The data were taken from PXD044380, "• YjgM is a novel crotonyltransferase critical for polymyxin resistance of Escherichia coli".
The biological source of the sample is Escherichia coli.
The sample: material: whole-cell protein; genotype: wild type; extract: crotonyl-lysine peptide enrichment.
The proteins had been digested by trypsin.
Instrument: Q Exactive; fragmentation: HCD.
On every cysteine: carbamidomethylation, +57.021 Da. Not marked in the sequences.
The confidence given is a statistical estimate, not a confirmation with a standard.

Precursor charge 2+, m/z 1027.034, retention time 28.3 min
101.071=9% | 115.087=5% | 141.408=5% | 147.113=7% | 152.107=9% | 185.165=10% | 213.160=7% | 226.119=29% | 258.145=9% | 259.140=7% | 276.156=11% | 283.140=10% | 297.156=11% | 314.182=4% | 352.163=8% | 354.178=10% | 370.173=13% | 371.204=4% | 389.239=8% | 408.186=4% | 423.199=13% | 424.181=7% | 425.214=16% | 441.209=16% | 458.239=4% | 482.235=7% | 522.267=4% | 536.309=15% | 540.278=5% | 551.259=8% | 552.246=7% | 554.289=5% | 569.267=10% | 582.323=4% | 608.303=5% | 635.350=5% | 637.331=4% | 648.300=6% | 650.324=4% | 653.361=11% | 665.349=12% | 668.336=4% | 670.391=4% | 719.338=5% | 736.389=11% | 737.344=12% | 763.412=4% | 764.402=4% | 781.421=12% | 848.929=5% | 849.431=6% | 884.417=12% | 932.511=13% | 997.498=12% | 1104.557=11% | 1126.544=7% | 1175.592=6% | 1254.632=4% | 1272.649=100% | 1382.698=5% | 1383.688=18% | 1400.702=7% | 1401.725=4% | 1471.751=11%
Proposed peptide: VLSGPQAQPAGDK[Crotonyl]AEFIEK (99%)
PTMs: crotonylation on K13
Molecular formula: C92H145N23O30
Theoretical neutral mass: 2052.0528 Da
Bonds covered: 14 of 18
Protein match: 6-phosphogluconate dehydrogenase, decarboxylating (gnd, P00350)
Stretches of unproven order: V1-L2, S3-G4, P5-Q6, G11-D12
Fragment assignments:
101.071  imm. Q
147.113  y1
185.165  a2
213.160  b2
226.119  int(PQ)
258.145  y2-H2O
276.156  y2
283.140  int(GPQ)
297.156  int(PQA)
354.178  int(GPQA)
370.173  int(SGPQ)
389.239  y3
425.214  int(PQAQ)
522.267  int(PQAQP)
536.309  y4
582.323  b6
608.303  int(PAGDK[Crotonyl]A)
635.350  b7-H2O
653.361  b7
665.349  y5
736.389  y6
763.412  b8-H2O
764.402  b8-NH3
781.421  b8
848.929  y15++
849.431  y15++ 13C
932.511  y7
1104.557  y9
1175.592  y10
1254.632  y11-H2O
1272.649  y11
1382.698  y12-H2O
1383.688  y12-NH3
1400.702  y12
1471.751  y13